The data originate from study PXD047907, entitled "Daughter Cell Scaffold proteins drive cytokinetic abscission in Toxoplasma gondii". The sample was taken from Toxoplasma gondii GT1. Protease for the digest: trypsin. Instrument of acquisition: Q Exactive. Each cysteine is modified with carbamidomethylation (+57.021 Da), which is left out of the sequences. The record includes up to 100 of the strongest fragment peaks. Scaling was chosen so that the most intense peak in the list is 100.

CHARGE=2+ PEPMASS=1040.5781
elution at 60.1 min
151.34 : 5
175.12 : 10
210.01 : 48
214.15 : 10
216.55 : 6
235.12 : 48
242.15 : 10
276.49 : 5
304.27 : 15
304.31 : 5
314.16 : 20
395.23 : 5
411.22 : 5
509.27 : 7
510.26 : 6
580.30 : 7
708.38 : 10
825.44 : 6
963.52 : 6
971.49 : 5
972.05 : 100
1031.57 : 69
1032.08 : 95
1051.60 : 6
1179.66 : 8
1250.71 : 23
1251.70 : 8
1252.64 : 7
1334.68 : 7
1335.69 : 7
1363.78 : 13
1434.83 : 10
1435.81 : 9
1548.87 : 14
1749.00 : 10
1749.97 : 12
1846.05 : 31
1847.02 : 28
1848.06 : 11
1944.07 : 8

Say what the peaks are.
y1 +R 175.12
y7 825.44
y9 +LL 1051.60
y10 +Q 1179.66
y11 +A 1250.71
y12 +I 1363.78
y13 +A 1434.83
y14 +N 1548.87
y16 +SL 1749.00
y17 +P 1846.05
y18 2+ +P 972.05
b2 +HP 235.12
y18-NH3 2+ 963.52
b3-H2O 314.16
p-H2O 2+ 1031.57
p-NH3 2+ 1032.08
int. QL-CO 214.15
int. QL 242.15
int. PPSL 395.23

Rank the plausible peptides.
HPPSLNAIAQLLSTVLYSR
Reliability: 99%
Next best: n/a

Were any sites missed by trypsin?
None were missed.

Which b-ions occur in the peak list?
b2.